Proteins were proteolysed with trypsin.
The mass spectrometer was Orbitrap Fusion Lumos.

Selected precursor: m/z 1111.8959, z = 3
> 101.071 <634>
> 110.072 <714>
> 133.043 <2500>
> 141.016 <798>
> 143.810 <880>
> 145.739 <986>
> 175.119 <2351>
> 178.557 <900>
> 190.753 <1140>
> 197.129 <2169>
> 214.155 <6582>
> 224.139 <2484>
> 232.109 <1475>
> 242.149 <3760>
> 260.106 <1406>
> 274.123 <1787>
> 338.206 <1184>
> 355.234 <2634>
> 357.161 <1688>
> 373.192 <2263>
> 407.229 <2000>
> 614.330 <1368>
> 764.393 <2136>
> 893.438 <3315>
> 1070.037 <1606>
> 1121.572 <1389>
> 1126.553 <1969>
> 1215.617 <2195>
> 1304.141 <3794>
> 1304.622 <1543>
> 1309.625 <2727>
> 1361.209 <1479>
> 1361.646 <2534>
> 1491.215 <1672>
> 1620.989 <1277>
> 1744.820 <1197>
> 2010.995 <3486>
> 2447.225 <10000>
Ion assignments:
175.119  y1 +R
764.393  y6
893.438  y7 +E
1309.625  y11
2447.225  y22
1304.141  y23^2+ +C[Carbamidomethyl]
242.149  b2 +QL
355.234  b3 +I
614.330  b5 +C[Carbamidomethyl]V
1215.617  y22-NH3^2+
224.139  b2-H2O
338.206  b3-NH3
101.071  a1
214.155  a2
197.129  internal-PV
232.109  internal-C[Carbamidomethyl]V-CO
260.106  internal-C[Carbamidomethyl]V
274.123  internal-IC[Carbamidomethyl]
357.161  internal-C[Carbamidomethyl]PV
373.192  internal-IC[Carbamidomethyl]V
110.072  H immonium
133.043  C(cam) immonium
Putative peptide: QLIC[Carbamidomethyl]VLC[Carbamidomethyl]PVIGAHQGHQLSTLDEAFEELR [90%]
Elemental formula: C145H233N41O45S2 | Calculated mass: 3332.6646 Da | Precursor mass error: +0.4 ppm | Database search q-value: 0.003 | Order taken from the database: Q1-L2, C4-V5, P8-L18, S19-D22, A24-L28